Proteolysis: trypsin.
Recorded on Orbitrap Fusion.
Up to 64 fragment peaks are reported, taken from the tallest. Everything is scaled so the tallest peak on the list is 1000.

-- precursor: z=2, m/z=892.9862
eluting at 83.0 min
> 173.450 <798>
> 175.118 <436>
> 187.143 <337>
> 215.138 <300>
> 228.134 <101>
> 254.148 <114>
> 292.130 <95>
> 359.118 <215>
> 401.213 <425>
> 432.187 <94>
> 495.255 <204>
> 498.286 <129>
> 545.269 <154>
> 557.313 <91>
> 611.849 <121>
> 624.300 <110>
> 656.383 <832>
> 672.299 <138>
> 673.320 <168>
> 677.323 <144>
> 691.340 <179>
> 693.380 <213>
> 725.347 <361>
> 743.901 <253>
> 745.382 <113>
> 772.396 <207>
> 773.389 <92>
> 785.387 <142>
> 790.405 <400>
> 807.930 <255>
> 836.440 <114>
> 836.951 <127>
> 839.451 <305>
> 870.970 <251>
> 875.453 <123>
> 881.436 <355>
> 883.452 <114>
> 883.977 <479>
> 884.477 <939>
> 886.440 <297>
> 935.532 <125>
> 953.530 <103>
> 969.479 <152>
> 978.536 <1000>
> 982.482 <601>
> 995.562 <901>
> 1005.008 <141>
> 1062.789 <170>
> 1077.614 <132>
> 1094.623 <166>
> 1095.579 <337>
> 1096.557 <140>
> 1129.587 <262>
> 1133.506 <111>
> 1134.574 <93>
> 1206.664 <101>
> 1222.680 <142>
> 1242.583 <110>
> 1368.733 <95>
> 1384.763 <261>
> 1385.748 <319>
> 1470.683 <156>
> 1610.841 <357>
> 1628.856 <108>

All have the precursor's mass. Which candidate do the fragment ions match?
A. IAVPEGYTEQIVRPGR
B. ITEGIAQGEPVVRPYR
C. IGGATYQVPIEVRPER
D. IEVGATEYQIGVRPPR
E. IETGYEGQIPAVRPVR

C. How many b and y ions match? 3 for A, 6 for B, 20 for C, 3 for D and 4 for E.

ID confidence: 99%
Peak identities: 175.118 y1; 228.134 b3; 292.130 internal-YQ; 401.213 y3; 498.286 y8++; 545.269 b6-H2O; 557.313 y4; 611.849 y10++; 656.383 y5; 673.320 b7-H2O; 691.340 b7; 693.380 y11++; 743.901 y12++; 772.396 b8-H2O; 773.389 b8-NH3; 790.405 b8; 807.930 y14++; 836.440 y15++; 883.977 precursor-H2O++; 884.477 precursor-NH3++; 978.536 y8-NH3; 995.562 y8; 1077.614 y9-NH3; 1094.623 y9; 1129.587 b11; 1222.680 y10; 1368.733 y11-NH3; 1384.763 b13; 1385.748 y11; 1610.841 b15
Probable second peptide in the scan: TLVNNM[+15.9949]ITGVTEGYQK (2+, m/z 892.45): 215.138 b2; 495.255 y4; 624.300 y5; 725.347 y6; 881.436 y8; 982.482 y9; 1470.683 y13